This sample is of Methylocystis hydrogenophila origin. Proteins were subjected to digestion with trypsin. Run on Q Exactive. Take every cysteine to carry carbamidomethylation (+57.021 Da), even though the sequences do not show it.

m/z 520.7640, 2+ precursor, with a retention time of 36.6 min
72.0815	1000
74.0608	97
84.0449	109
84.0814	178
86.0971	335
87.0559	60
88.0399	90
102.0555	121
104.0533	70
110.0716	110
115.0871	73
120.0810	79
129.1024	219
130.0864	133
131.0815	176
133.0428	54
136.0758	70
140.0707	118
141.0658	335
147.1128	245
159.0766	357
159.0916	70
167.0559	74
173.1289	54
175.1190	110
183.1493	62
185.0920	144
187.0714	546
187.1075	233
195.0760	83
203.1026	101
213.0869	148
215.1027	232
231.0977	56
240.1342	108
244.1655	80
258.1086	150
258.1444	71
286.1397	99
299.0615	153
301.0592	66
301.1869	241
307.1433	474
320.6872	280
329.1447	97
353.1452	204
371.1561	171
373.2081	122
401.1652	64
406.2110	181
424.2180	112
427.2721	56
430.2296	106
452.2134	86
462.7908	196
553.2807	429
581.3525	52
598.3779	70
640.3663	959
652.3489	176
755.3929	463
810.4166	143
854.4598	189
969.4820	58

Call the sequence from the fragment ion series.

In neutral form, the 2+ precursor at m/z 520.7640 has a mass of 1039.513 Da.

y series, read from the C-terminus, starting from water plus a proton (19.018):
y1 147.1128: +128.0950 = K
y2 244.1655: +97.0527 = P
y3 301.1869: +57.0214 = G
y4 430.2296: +129.0427 = E
y6 640.3663: +210.1367 = a gap that could be L/I + P
y7 755.3929: +115.0266 = D
y8 854.4598: +99.0669 = V
y9 969.4820: +115.0222 = D
The gap from the last y ion to the whole peptide (MH+) is 71.04, which corresponds to A

The b series is read from the N-terminus and starts from a proton (1.007):
b ion 187.0714: +186.0641 = a gap that could be W, or A + D, or E + G
b ion 286.1397: +99.0683 = V
b ion 401.1652: +115.0255 = D

So far the sequence reads ADVD[210.1367 Da]EGPK, with masses in place of the unread parts.

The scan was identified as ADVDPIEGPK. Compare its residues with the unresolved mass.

210.1367 Da is PI, whose residues add up to 210.137.
The whole peptide comes to 1039.519 Da, against 1039.513 measured.

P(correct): 0.99
Marked peaks:
  72.08 imm(V)
  84.04 imm(E-H2O)
  84.08 imm(K-NH3)
  86.10 imm(L/I)
  88.04 imm(D)
  102.06 imm(E)
  129.10 y1-H2O
  130.09 y1-NH3
  147.11 y1
  159.08 a2
  185.09 internal DP-CO
  187.07 b2
  187.11 internal DV-CO
  213.09 internal DP
  215.10 internal DV
  244.17 y2
  258.14 a3
  286.14 b3
  301.19 y3
  320.69 y6²⁺
  401.17 b4
  430.23 y4
  640.37 y6
  755.39 y7
  854.46 y8
  969.48 y9